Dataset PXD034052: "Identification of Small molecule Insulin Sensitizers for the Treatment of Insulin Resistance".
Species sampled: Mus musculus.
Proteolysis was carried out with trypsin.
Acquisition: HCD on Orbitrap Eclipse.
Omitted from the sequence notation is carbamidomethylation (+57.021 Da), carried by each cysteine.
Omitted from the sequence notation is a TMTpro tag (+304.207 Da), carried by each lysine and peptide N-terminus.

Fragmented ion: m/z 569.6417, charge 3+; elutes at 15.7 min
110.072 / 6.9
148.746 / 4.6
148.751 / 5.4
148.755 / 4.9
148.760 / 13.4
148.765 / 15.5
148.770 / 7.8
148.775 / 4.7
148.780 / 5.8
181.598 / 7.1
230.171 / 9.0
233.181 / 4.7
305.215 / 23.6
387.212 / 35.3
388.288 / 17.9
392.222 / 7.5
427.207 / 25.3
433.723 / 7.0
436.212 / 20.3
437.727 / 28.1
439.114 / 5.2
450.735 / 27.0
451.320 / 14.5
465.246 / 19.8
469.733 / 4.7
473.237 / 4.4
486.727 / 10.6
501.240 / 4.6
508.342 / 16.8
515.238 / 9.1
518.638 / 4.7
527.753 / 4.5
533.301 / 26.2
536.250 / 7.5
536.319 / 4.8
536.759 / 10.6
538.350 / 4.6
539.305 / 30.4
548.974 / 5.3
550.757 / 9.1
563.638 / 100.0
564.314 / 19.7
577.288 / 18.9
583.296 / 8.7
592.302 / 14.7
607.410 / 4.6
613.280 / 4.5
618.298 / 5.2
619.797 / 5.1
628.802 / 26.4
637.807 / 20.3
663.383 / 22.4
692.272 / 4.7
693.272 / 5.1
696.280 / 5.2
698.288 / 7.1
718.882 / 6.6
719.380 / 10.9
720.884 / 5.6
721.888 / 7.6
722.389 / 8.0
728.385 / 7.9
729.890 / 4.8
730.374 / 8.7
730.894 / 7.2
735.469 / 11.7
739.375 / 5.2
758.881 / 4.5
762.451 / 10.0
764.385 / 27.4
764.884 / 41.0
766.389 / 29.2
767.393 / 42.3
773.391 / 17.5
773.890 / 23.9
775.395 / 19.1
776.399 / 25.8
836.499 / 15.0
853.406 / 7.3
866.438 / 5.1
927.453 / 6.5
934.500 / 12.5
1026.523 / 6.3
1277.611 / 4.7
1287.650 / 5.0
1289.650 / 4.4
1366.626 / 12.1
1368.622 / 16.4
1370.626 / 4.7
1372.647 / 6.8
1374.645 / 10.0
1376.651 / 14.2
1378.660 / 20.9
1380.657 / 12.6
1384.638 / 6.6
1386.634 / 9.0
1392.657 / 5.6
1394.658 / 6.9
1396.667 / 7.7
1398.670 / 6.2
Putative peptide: CVVVGDGAVGK + a calcium ion in place of two protons (+37.947 Da) (site open) - 90%
Measured neutral mass: 1705.903 Da
Peak identities: [(563.638, "precursor-H2O+++"), (305.215, "tag ion"), (663.383, "b3"), (436.212, "y6-NH3++"), (465.246, "b1"), (564.314, "b2"), (508.342, "y2"), (451.320, "y1"), (735.469, "y5"), (762.451, "b4"), (927.453, "y7-H2O"), (1026.523, "y8-H2O"), (536.319, "a2"), (607.410, "y3"), (473.237, "y7++")]